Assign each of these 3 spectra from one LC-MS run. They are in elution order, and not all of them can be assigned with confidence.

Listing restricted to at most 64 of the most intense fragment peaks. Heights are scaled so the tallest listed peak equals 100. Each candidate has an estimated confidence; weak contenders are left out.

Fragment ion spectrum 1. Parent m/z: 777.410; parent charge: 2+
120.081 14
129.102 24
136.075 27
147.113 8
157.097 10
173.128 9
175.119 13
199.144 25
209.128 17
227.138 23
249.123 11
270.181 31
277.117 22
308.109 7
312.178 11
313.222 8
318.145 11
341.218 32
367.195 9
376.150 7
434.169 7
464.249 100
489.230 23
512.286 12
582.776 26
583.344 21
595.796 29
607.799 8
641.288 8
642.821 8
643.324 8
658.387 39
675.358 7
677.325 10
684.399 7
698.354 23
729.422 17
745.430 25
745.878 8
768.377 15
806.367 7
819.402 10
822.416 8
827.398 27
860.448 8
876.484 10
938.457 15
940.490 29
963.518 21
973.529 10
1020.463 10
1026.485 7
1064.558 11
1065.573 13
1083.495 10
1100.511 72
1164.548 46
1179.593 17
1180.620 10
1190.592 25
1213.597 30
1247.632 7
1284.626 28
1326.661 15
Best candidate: no reliable match

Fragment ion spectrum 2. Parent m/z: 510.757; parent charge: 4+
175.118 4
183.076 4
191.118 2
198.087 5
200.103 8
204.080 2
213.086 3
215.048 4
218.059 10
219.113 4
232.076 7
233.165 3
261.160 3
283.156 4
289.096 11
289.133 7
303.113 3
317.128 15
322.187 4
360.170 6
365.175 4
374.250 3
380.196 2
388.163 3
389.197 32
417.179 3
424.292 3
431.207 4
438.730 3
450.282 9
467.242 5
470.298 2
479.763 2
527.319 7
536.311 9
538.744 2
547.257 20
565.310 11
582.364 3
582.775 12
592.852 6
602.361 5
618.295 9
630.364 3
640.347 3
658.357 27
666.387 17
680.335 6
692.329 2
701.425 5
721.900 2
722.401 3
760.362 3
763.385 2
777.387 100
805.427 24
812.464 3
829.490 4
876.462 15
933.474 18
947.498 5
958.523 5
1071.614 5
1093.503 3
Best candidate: KLLDGMFAAC(+57.02)GVPDDKFR
ID confidence: 65%
Also possible: KVLD(+14.02)GMFAAC(+57.02)GVPDDKFR [20%]
Assignments (best match):
y1	175.118
FA-CO internal	191.118
AC(+57.02)-CO internal	204.080
PD internal	213.086
C(+57.02)G internal	218.059
FA internal	219.113
AC(+57.02) internal	232.076
y4^2	283.156
AC(+57.02)G internal	289.096
AAC(+57.02) internal	303.113
C(+57.02)GV internal	317.128
y2	322.187
y9^3	365.175
y6-H2O^2	380.196
AC(+57.02)GV internal	388.163
y6^2	389.197
LDGM internal	417.179
b8^2	438.730
y3	450.282
y8^2	467.242
b4	470.298
b5	527.319
y9-NH3^2	538.744
y9^2	547.257
y4	565.310
b11^2	582.775
y11^2	618.295
a6	630.364
b6-H2O	640.347
b6	658.357
y5	680.335
y6-NH3	760.362
y6	777.387
b7	805.427
b8	876.462
y8	933.474
b9	947.498
y9	1093.503

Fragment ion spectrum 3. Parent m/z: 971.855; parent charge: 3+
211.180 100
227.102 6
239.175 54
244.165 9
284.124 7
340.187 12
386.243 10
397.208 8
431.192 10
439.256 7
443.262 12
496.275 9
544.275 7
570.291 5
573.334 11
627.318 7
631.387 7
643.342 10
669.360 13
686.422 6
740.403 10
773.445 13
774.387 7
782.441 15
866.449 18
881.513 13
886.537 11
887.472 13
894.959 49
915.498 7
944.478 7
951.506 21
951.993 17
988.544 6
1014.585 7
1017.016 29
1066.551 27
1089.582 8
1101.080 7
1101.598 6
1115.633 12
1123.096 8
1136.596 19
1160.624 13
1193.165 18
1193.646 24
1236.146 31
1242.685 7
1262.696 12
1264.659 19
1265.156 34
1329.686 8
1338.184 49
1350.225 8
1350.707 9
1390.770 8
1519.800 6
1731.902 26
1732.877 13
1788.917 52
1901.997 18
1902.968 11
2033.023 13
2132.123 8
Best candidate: (+26.02)-VIFGPELVMLGPDEQFTQLSLSGGKPK
ID confidence: 75%
Assignments:
a2	211.180
PE internal	227.102
b2	239.175
y2	244.165
GPE internal	284.124
PEL internal	340.187
b3	386.243
GPEL internal	397.208
FGPE internal	431.192
PELV internal	439.256
b4	443.262
PELVM internal	570.291
y6	573.334
b6	669.360
y7	686.422
y8	773.445
b7	782.441
y16^2	866.449
b8	881.513
y9	886.537
y17^2	894.959
y18^2	951.506
y10	1014.585
y19^2	1017.016
y20^2	1066.551
y11	1115.633
y21^2	1123.096
y23^2	1236.146
y12	1262.696
y24^2	1264.659
y24^2 13C	1265.156
y25-NH3^2	1329.686
y25^2	1338.184
y13	1390.770
y14	1519.800
y16	1731.902
y17	1788.917
y18	1901.997
y19	2033.023
y20	2132.123

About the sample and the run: Protease used: trypsin. Precursors were fragmented using HCD; instrument: Q Exactive HF.